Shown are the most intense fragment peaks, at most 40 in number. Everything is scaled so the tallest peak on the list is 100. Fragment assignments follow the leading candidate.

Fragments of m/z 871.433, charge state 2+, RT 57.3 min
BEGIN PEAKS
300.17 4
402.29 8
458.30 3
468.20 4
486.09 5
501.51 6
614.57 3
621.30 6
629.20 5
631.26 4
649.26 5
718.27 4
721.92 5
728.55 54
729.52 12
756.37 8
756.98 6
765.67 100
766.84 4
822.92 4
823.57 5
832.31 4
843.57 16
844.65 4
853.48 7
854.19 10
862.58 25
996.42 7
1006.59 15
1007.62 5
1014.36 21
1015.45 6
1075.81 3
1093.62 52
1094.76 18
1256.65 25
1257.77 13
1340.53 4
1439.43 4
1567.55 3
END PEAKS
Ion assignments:
765.67,y12^2
728.55,y6
1093.62,y9
1256.65,y10
862.58,precursor-H2O^2
1014.36,b8
1094.76,y9 iso1
843.57,y7
1006.59,y8
1257.77,y10 iso1
729.52,y6 iso1
756.37,y12-H2O^2
402.29,y3
996.42,b8-H2O
1015.45,b8 iso1
621.30,a5
501.51,y4
721.92,y11^2
1007.62,y8 iso1
486.09,b4
649.26,b5
718.27,b6-H2O
844.65,y7 iso1
1340.53,b11
822.92,y13^2
300.17,b3
468.20,b4-H2O
631.26,b5-H2O
614.57,y5
458.30,a4
Hits:
1) PDSWYSYDNLVVKR, probability 99%
Modifications: none; Formula: C80H116N20O24; Matched intensity: 90%; Backbone bonds with an ion: 11 of 13; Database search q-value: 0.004; Order not fixed by the main ion series: V12-R14

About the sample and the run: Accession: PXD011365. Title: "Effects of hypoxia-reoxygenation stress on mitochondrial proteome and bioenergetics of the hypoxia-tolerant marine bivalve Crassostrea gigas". The sample derives from Magallana gigas. Recorded for this sample: material: gill mitochondria. The digestion used trypsin. The method of fragmentation was CID. MS2 resolution: low (0.5 m/z tolerance).